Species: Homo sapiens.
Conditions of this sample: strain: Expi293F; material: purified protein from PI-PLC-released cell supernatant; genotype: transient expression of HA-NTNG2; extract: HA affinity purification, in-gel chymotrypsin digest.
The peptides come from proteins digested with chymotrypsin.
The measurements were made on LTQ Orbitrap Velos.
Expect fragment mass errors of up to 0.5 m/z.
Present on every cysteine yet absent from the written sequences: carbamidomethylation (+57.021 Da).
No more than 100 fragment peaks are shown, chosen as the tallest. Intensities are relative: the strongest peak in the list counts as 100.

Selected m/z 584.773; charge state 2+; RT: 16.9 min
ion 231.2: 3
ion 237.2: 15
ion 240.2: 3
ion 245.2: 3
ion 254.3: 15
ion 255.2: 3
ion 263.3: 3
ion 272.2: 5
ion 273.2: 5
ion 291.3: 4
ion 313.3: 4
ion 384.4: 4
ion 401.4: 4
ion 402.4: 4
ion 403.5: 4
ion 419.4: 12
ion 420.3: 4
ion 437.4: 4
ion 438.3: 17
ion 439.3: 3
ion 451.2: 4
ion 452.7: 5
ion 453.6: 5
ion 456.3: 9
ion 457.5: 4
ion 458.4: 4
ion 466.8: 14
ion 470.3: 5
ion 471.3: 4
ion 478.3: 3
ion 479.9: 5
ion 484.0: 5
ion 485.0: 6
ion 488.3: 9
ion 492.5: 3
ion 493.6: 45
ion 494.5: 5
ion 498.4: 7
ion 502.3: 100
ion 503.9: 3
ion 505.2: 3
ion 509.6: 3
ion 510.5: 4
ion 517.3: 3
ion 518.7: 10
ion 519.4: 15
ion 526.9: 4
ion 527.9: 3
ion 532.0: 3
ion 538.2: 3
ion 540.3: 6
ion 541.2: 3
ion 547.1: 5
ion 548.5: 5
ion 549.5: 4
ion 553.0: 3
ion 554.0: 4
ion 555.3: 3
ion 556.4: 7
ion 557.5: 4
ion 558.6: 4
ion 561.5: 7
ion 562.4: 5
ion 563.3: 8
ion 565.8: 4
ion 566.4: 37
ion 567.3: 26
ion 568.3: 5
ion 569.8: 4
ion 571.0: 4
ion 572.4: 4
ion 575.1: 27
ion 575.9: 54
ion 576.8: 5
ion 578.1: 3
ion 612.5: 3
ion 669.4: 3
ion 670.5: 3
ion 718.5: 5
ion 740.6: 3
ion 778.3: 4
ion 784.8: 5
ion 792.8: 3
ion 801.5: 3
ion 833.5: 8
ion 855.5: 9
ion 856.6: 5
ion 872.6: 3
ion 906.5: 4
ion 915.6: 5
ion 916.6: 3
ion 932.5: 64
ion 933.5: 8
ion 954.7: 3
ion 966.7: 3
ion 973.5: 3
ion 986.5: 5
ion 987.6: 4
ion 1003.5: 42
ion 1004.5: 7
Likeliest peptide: DFQRGNDVAF - almost certain
Mods: none
Elemental formula: C51H73N15O17
Cleavages seen: 5 of 9
Organism: Homo sapiens
Order not shown by the fragments: D1-F2, Q3-N6
Fragment assignments: 237.2 = y2; 245.2 = b2-H2O; 263.3 = b2; 451.2 = y4; 466.8 = b8++; 502.3 = b9++; 519.4 = a4; 575.9 = precursor-H2O++; 718.5 = b6; 833.5 = b7; 906.5 = y8; 932.5 = b8; 933.5 = b8 isotope; 986.5 = b9-NH3; 1003.5 = b9; 1004.5 = b9 isotope